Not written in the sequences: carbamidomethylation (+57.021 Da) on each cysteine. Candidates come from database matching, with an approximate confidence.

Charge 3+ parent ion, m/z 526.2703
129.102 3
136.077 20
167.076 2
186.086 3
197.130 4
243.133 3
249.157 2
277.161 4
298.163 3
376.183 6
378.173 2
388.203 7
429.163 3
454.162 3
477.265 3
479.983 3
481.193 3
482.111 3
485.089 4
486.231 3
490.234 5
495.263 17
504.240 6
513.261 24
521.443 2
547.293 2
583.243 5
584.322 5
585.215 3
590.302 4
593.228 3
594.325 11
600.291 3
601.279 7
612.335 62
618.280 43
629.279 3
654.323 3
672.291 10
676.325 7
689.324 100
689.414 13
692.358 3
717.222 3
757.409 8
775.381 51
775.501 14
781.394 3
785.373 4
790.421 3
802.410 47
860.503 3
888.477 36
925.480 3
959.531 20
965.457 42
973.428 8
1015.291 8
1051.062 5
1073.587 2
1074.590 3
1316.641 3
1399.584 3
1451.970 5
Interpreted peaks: y1-H2O (129.102) | Imm-Y (136.077) | internal AN (186.086) | b2 (197.130) | y3 (376.183) | y4-H2O (486.231) | b6-H2O (495.263) | y4 (504.240) | b6 (513.261) | b7-H2O (594.325) | b7 (612.335) | y5 (618.280) | y6-NH3 (672.291) | y6 (689.324) | y7-NH3 (785.373) | y7 (802.410) | b9 (888.477) | b10 (959.531) | y8 (965.457) | b13 (1316.641)
Candidate: VPAGSTVYLANQDNK [0.99]
Molecular formula: C68H109N19O24
Precursor mass error: -0.1 ppm
Share of listed intensity explained: 66%
Backbone bonds with an ion: 9 of 14
Neutral mass: 1575.789 Da
Residues the ladder does not order: V1-P2, A3-T6, N14-K15

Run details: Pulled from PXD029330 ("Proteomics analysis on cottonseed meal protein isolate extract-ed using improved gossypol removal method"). Organism(s): Gossypium hirsutum. Sample conditions: material: cottonseed meal protein isolate; treatment: gossypol removal (phosphoric acid in ethanol). The proteins underwent trypsin digestion. Acquired on TripleTOF 6600.